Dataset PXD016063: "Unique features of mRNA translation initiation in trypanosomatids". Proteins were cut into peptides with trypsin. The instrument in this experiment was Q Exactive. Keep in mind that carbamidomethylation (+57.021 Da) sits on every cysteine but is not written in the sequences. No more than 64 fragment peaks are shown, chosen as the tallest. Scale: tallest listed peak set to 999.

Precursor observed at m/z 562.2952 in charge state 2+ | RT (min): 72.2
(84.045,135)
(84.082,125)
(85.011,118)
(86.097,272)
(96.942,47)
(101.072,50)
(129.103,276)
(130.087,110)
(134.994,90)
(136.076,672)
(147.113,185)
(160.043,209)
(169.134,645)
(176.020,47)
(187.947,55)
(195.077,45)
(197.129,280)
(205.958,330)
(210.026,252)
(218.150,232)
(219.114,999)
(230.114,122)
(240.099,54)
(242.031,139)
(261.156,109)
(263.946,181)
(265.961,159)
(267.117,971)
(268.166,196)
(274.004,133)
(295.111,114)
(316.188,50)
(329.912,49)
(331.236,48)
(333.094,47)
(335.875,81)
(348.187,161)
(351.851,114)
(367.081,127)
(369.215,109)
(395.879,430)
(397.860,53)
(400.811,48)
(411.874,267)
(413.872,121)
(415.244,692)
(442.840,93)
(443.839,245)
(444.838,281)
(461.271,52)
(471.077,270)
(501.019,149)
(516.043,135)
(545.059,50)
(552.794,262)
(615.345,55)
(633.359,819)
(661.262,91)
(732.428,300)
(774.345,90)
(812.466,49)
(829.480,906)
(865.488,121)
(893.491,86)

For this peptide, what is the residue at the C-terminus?
Lysine (K)

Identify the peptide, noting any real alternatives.
- YMPVATLSNK, 0.99

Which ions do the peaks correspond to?
147.113: y1, 261.156: y2, 348.187: y3, 461.271: y4, 633.359: y6, 732.428: y7, 829.480: y8, 415.244: y8^2, 295.111: b2, 129.103: y1-H2O, 130.087: y1-NH3, 615.345: y6-H2O, 267.117: a2, 268.166: internal PVA, 369.215: internal PVAT, 84.082: imm(K-NH3), 86.097: imm(L/I), 136.076: imm(Y)

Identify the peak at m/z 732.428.
m/z 732.428 corresponds to y7, i.e. the last 7 residues (VATLSNK), charge 1+.